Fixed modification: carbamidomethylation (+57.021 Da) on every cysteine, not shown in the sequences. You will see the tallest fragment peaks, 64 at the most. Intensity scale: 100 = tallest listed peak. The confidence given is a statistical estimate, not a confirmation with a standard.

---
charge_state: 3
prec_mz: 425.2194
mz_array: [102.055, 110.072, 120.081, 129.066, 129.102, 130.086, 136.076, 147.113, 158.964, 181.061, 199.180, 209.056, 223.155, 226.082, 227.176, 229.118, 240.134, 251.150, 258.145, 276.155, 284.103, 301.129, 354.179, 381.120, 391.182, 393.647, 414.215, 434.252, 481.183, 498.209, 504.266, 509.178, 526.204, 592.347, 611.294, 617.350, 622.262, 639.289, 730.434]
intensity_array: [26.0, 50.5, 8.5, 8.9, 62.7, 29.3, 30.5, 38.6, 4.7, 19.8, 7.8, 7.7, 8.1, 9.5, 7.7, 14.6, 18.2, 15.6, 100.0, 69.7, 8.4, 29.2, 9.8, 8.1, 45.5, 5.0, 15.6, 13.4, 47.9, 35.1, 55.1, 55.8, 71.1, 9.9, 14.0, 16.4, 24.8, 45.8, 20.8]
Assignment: ENYHLILDEK (99%)
Modified residues: none
Theoretical neutral mass: 1272.6350 Da
Precursor mass error: +1.1 ppm
Matched intensity: 73%
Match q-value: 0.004
Protein's organism: Rattus norvegicus
Ions assigned: 258.145: y2-H2O | 526.204: b4-H2O | 276.155: y2 | 129.102: y1-H2O | 504.266: y4 | 110.072: Imm-H | 639.289: b5-H2O | 391.182: y3 | 147.113: y1 | 136.076: Imm-Y | 130.086: y1-NH3 | 301.129: internal-YH | 102.055: a1 | 730.434: y6 | 617.350: y5 | 414.215: internal-YHL | 251.150: internal-HL | 229.118: internal-LD | 434.252: y7^2 | 226.082: b2-H2O | 223.155: internal-HL-CO | 199.180: internal-LI-CO | 227.176: internal-LI

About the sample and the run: This sample is of Rattus norvegicus origin. Conditions of this sample: method: nanoLC-MS/MS, data-dependent acquisition, label-free. Peptides were generated by digestion with trypsin.